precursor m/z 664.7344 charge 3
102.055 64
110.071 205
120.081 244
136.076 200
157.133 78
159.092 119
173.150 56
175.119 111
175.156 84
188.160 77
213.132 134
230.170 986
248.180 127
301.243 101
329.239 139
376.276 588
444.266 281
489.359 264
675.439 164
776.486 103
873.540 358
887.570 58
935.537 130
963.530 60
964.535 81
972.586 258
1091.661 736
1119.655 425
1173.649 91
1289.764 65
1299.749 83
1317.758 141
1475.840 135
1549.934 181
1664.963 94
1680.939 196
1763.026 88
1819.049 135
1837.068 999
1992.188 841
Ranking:
1) (tmt)-VDNK(tmt)GFPTWLK(tmt) - confident
Matched intensity: 64% | Cleavages seen: 8 of 10 | Specificity: one end was not made by the enzyme | Stretches of unproven order: N3-G5
Marked peaks:
102.055 64 [unassigned]
110.071 205 [unassigned]
120.081 244 [imm. F]
136.076 200 [unassigned]
157.133 78 [unassigned]
159.092 119 [imm. W]
173.150 56 [unassigned]
175.119 111 [unassigned]
175.156 84 [unassigned]
188.160 77 [unassigned]
213.132 134 [unassigned]
230.170 986 [whole tag]
248.180 127 [unassigned]
301.243 101 [a1+]
329.239 139 [b1+]
376.276 588 [y1+]
444.266 281 [b2+]
489.359 264 [y2+]
675.439 164 [y3+]
776.486 103 [y4+]
873.540 358 [y5+]
887.570 58 [unassigned]
935.537 130 [unassigned]
963.530 60 [unassigned]
964.535 81 [unassigned]
972.586 258 [b5+]
1091.661 736 [a6+]
1119.655 425 [b6+]
1173.649 91 [unassigned]
1289.764 65 [a8+]
1299.749 83 [b8-H2O+]
1317.758 141 [b8+]
1475.840 135 [unassigned]
1549.934 181 [unassigned]
1664.963 94 [unassigned]
1680.939 196 [unassigned]
1763.026 88 [unassigned]
1819.049 135 [unassigned]
1837.068 999 [unassigned]
1992.188 841 [parent+]

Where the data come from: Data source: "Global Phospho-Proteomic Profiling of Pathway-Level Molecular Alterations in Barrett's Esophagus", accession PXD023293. Species sampled: Homo sapiens. Conditions of this sample: material: esophageal biopsy; multiplexed: Barrett's esophagus, paired adjacent normal and non-Barrett's control biopsies. The peptides result from digestion with trypsin. MS instrument: Q Exactive HF-X. Multiply charged fragments may be listed at their singly charged m/z, since the data were charge-deconvoluted.